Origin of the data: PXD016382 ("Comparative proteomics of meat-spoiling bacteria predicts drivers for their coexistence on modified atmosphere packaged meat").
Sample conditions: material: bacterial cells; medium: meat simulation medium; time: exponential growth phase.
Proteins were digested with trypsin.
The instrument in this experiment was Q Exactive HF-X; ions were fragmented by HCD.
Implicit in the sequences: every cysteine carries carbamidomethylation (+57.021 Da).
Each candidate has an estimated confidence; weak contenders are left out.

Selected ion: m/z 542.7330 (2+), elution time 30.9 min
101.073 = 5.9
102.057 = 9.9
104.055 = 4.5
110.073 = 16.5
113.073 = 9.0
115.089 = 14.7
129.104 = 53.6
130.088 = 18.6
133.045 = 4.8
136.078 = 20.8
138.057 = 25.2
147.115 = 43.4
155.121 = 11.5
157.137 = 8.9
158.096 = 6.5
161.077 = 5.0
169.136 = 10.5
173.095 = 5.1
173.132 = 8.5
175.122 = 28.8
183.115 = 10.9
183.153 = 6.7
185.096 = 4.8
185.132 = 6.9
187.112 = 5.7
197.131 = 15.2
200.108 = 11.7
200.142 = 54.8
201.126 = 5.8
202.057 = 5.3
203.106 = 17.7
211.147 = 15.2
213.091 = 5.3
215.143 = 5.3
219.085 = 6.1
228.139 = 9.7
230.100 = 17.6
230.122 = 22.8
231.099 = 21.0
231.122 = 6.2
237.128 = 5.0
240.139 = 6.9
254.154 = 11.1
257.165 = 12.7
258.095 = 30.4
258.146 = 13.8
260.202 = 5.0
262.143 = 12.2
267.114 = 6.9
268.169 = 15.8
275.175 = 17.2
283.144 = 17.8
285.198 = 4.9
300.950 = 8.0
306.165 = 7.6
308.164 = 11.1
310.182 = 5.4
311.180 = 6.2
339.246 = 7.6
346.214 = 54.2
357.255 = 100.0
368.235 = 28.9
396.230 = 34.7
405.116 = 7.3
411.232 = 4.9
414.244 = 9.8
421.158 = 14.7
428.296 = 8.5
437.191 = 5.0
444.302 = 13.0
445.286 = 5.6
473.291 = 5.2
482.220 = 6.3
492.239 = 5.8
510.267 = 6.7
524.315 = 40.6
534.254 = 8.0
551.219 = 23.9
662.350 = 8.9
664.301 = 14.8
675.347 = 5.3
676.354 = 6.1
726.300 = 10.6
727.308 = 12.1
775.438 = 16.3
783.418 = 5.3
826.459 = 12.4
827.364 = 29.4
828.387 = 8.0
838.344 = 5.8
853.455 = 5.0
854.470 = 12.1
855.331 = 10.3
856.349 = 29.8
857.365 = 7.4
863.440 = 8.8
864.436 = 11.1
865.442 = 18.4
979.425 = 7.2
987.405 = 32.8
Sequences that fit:
1. PCYICEDK	almost certain, 99%
Monoisotopic mass: 1083.4365 Da
Bonds covered: 6 of 7
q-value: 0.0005
Observed mass: 1083.451 Da
Cleavage: one end was not made by the enzyme
Order not shown by the fragments: C5-E6
Peak annotations: imm E at 102.057; y1-18 at 129.104; y1-17 at 130.088; imm C(cam) at 133.045; imm Y at 136.078; y1 at 147.115; a2 at 230.100; b2 at 258.095; y2 at 262.143; b3 at 421.158; b4 at 534.254; y4 at 551.219; y5 at 664.301; y6 at 827.364; y7 at 987.405